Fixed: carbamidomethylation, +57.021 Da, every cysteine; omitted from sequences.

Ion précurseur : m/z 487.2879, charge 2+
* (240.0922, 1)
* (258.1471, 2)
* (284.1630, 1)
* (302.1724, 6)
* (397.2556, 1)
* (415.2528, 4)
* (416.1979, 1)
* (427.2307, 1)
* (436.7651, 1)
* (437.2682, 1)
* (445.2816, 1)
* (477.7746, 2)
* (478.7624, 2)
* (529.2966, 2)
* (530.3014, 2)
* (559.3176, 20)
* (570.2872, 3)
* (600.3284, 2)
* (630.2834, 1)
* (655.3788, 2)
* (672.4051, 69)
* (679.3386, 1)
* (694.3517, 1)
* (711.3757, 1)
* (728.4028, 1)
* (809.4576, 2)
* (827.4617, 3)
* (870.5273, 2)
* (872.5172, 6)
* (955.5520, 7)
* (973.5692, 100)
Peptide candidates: {"TK(+72.02)LNAQVK": "75%"}
Interpreted peaks: 284.1630: b2-H2O | 302.1724: b2 | 415.2528: b3 | 427.2307: internal LNAQ | 436.7651: y7²⁺ | 437.2682: y7²⁺ iso1 | 445.2816: y4 | 529.2966: b4 | 559.3176: y5 | 600.3284: b5 | 655.3788: y6-NH3 | 672.4051: y6 | 711.3757: b6-NH3 | 728.4028: b6 | 809.4576: b7-H2O | 827.4617: b7 | 872.5172: y7 | 973.5692: parent

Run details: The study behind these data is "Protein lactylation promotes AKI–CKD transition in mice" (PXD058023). Sample organism: Mus musculus. Recorded for this sample: material: kidney. The peptides come from proteins digested with trypsin. The measurements were made on timsTOF Pro. These are deconvoluted peaks, so an ion of higher charge, the precursor included, can appear at its 1+ m/z.